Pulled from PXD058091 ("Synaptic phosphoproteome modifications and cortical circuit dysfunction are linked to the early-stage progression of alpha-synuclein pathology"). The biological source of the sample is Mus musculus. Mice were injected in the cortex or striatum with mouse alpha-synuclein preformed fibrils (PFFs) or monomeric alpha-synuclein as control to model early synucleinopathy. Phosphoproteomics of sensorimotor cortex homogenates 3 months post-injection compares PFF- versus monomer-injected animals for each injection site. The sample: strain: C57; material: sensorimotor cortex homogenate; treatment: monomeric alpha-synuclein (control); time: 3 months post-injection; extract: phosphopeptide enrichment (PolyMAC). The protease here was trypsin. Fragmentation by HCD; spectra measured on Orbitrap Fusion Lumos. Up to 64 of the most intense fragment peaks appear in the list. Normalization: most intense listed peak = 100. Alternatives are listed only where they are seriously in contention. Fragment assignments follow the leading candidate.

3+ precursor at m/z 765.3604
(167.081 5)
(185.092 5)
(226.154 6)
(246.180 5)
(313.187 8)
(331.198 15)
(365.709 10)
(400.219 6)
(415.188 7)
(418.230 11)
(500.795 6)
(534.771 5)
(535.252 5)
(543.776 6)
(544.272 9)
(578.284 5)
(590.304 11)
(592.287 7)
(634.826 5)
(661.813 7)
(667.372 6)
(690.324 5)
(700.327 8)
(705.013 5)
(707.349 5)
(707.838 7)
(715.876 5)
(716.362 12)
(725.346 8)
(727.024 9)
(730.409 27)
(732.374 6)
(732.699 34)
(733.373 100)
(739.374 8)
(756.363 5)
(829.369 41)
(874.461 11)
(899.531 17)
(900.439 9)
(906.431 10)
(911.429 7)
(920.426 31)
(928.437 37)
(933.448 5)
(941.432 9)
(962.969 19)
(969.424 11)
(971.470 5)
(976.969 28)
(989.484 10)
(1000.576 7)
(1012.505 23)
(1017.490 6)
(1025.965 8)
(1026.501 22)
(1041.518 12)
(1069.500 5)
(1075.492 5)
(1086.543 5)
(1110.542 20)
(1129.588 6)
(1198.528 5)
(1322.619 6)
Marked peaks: 331.198 = y3 +PSK, 418.230 = y4 +S, 730.409 = y7 +PSK, 365.709 = y7^2+, 874.461 = y9 +GS, 989.484 = y10 +D, 1086.543 = y11 +P, 543.776 = y11^2+, 185.092 = b2 +SP, 700.327 = b6, 829.369 = b7 +E, 415.188 = b7^2+, 928.437 = b8 +V, 1041.518 = b9 +L, 313.187 = y3-H2O, 400.219 = y4-H2O, 534.771 = y11-H2O^2+, 578.284 = y12-H3PO4^2+, 634.826 = y13-H3PO4^2+, 167.081 = b2-H2O, 1110.542 = b10-H3PO4, 1322.619 = b12-H3PO4, 661.813 = b12-H3PO4^2+, 690.324 = b13-H3PO4^2+, 933.448 = b18-H3PO4^2+, 900.439 = a8, 732.699 = p-H3PO4^3+
ID: SPERTEEVLS[Phospho]PDGSPSKSPSK - 99%
Monoisotopic mass: 2293.0475 Da
Bonds covered: 11 of 20
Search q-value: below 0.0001
Organism: Mus musculus
Residues the ladder does not order: S1-P2, E3-E6, G13-S14, P15-K17, P19-K21